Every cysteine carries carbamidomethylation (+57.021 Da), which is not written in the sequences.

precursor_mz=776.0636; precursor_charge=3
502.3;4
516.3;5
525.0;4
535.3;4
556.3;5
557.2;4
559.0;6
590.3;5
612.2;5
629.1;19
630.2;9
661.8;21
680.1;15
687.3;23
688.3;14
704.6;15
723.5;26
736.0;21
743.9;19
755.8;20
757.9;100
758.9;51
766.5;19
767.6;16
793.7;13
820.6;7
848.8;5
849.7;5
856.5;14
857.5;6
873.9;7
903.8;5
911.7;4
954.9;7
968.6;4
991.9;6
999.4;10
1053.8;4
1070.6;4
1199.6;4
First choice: SLNSNIN(deam)INVNNNNIGQQQVK
Estimated confidence: 0.25
Other contenders: SLNSNININ(deam)VNNNNIGQQQVK, 0.15; SLNSNININVNNN(deam)NIGQQQVK, 0.05; SLNSNININVNN(deam)NNIGQQQVK, 0.05
Observed mass: 2325.169 Da
Ion assignments under the best match: 502.3: y4; 516.3: b5; 629.1: b6; 687.3: y6; 848.8: b16++; 903.8: b17-H2O++; 1070.6: b10

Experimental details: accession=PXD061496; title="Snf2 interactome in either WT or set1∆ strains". Origin (species): Saccharomyces cerevisiae. Experimental condition: material: Snf2-GFP affinity purification; extract: GFP nanobody pull-down, in-gel trypsin digest. Digestion protease: trypsin. Note that the instrument was Orbitrap Fusion. Fragment tolerance: 0.5 m/z.